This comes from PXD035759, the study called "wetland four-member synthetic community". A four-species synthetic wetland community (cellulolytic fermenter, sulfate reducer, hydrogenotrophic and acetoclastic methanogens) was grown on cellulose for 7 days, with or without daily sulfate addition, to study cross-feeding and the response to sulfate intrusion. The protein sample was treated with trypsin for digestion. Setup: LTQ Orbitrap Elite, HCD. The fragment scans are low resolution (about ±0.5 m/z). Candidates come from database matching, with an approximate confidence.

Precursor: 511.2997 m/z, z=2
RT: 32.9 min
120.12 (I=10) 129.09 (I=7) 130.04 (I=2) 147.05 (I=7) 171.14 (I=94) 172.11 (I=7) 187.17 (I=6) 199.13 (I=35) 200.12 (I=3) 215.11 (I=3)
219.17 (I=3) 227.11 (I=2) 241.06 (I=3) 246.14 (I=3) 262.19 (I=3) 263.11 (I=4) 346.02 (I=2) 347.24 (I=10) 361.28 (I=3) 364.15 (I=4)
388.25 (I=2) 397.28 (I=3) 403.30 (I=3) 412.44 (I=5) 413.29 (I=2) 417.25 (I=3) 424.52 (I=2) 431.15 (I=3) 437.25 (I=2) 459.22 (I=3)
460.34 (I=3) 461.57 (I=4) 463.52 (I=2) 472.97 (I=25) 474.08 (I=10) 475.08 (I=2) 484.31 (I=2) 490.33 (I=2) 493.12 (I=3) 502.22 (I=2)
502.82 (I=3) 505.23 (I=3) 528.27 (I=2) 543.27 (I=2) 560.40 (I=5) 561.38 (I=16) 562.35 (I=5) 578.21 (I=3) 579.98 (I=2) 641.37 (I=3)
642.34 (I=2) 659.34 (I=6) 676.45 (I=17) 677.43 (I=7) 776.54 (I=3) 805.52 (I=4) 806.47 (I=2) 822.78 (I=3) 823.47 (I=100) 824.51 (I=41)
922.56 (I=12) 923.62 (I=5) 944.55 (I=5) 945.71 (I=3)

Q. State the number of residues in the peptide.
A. Peptide length = 9 residues.

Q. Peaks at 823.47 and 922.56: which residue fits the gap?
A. Difference 99.09, in line with valine (V) (residue mass 99.07).

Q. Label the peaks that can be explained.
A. {"imm F": 120.12, "y1-H2O+": 129.09, "y1+": 147.05, "a2+": 171.14, "b2+": 199.13, "y2+": 246.14, "y3+": 347.24, "y4+": 460.34, "y5-H2O+": 543.27, "y5+": 561.38, "b5+": 562.35, "y6-NH3+": 659.34, "y6+": 676.45, "y6+ M+1": 677.43, "b7+": 776.54, "y7-H2O+": 805.52, "y7+": 823.47, "y7+ M+1": 824.51, "y8+": 922.56, "y8+ M+1": 923.62}

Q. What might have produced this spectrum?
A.
1. VVFDTLTVK (0.99)